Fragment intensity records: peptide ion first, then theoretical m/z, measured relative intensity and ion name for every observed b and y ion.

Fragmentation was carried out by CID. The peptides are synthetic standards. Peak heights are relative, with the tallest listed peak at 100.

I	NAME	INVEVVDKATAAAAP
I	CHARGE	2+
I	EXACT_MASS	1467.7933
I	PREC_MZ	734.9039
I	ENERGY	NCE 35
m/z;Rel. Int.;Ion
228.13;0.9;b2
258.14;0.9;y3
327.20;1.4;b3
329.18;1.8;y4
400.22;1.4;y5
408.22;0.1;y9²⁺
449.26;0.5;b8²⁺
456.25;1.0;b4
501.27;1.2;y6
507.28;0.9;y11²⁺
535.30;0.6;b10²⁺
555.31;6.1;b5
572.30;3.4;y7
606.34;18.5;b12²⁺
621.34;15.0;y13²⁺
641.85;92.2;b13²⁺
654.38;26.0;b6
677.37;100.0;b14²⁺
700.40;6.5;y8
769.41;2.1;b7
815.43;1.2;y9
897.50;1.5;b8
914.49;1.3;y10
968.54;2.3;b9
1013.56;0.5;y11
1069.59;3.6;b10
1140.63;6.1;b11
1142.61;0.5;y12
1211.66;4.8;b12
1241.67;0.6;y13
1282.70;9.8;b13
1353.74;3.6;b14
1355.72;0.7;y14

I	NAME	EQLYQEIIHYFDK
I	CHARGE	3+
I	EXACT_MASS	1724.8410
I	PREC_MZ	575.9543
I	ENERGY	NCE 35
m/z;Rel. Int.;Ion
205.11;0.2;y3²⁺
258.11;1.6;b2
262.14;2.3;y2
355.17;2.5;y5²⁺
371.19;0.7;b3
409.21;0.4;y3
411.71;3.4;y6²⁺
468.25;7.8;y7²⁺
532.77;45.2;y8²⁺
534.26;2.0;b4
572.27;0.1;y4
596.80;63.5;y9²⁺
678.34;100.0;y10²⁺
709.33;1.3;y5
732.86;0.6;b11²⁺
734.88;62.3;y11²⁺
790.38;1.1;b12²⁺
791.36;1.0;b6
798.91;0.7;y12²⁺
822.41;0.4;y6
904.44;0.3;b7
935.50;0.7;y7
1017.53;0.2;b8
1064.54;0.1;y8
1355.66;0.1;y10

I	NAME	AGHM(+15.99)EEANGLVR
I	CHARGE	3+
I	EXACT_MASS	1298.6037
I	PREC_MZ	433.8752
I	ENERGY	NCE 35
m/z;Rel. Int.;Ion
129.07;5.5;b2
175.12;23.7;y1
194.14;1.6;y3²⁺
207.08;10.8;b4²⁺
222.65;1.9;y4²⁺
266.12;4.5;b3
274.19;75.6;y2
279.67;41.8;y5²⁺
315.19;24.9;y6²⁺
336.13;61.4;b6²⁺
371.64;87.8;b7²⁺
379.71;6.5;y7²⁺
387.27;43.0;y3
413.16;86.2;b4
444.23;100.0;y8²⁺
444.29;100.0;y4
457.18;22.9;b9²⁺
513.72;31.7;b10²⁺
542.20;28.2;b5
558.34;77.8;y5
563.25;9.8;b11²⁺
586.28;13.3;y10²⁺
614.79;4.8;y11²⁺
629.37;21.8;y6
671.25;25.2;b6
742.28;28.3;b7
758.42;0.7;y7
856.33;0.6;b8
913.35;1.5;b9
1026.43;0.3;b10